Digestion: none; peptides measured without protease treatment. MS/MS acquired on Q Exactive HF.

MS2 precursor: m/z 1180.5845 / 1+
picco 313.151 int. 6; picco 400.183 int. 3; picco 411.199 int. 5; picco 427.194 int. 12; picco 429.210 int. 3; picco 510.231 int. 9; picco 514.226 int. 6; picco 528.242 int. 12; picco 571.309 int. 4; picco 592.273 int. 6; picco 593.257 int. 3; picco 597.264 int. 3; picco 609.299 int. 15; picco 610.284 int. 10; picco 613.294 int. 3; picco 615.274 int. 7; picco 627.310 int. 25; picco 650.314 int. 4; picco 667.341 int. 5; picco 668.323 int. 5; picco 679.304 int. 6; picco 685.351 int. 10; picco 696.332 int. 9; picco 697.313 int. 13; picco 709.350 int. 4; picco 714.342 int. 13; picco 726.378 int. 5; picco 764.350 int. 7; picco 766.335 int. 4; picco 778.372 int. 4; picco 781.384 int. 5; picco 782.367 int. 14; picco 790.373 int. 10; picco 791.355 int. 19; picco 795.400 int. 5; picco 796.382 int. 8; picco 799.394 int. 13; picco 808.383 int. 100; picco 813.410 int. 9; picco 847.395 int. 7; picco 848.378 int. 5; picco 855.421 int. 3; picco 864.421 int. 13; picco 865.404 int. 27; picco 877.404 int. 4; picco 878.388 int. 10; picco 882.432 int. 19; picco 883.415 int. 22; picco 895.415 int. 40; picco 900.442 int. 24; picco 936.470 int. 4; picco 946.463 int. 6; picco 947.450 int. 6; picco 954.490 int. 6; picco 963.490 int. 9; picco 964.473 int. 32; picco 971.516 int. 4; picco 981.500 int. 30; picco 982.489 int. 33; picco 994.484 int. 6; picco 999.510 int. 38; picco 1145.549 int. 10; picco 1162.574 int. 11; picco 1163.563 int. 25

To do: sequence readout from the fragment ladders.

The precursor, m/z 1180.5845 with charge state 1+, has neutral mass 1179.577 Da.

y ladder, read from the C-terminal end, beginning with water plus a proton (19.018):
y(n) 610.284: +591.266 = a gap that this step does not resolve
y(n) 808.383: +198.099 = possibly P + T
y(n) 895.415: +87.032 = S
y(n) 994.484: +99.069 = V
Whole peptide (MH+) minus the last y ion: 186.10 = possibly S + V

From a start of one proton (1.007), the b ions read from the N-terminal end:
b(n) 571.309: +570.302 = a gap that this step does not resolve
b(n) 685.351: +114.042 = N
b(n) 799.394: +114.043 = N
b(n) 900.442: +101.048 = T
b(n) 999.510: +99.068 = V
Interval from the last b ion to the full peptide (MH+ less H2O): 163.06 = Y

The steps fix [gap 186.10]VS[gap 198.099]NNTVY, where a mass stands for residues that they leave open.

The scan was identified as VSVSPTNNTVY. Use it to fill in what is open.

VS weighs 186.100, for the gap of 186.10.
PT weighs 198.100, for the gap of 198.099.
The peptide's calculated mass is 1179.577 Da.

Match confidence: 99%
Interpreted peaks: 313.151 = internal PTN, 400.183 = internal SPTN, 427.194 = internal PTNN, 429.210 = internal NNTV, 528.242 = internal PTNNT, 571.309 = b6, 592.273 = y5-H2O, 593.257 = y5-NH3, 610.284 = y5, 627.310 = internal PTNNTV, 667.341 = b7-H2O, 668.323 = b7-NH3, 685.351 = b7, 781.384 = b8-H2O, 782.367 = b8-NH3, 790.373 = y7-H2O, 791.355 = y7-NH3, 799.394 = b8, 808.383 = y7, 877.404 = y8-H2O, 878.388 = y8-NH3, 882.432 = b9-H2O, 883.415 = b9-NH3, 895.415 = y8, 900.442 = b9, 971.516 = a10, 981.500 = b10-H2O, 982.489 = b10-NH3, 994.484 = y9, 999.510 = b10, 1162.574 = p-H2O, 1163.563 = p-NH3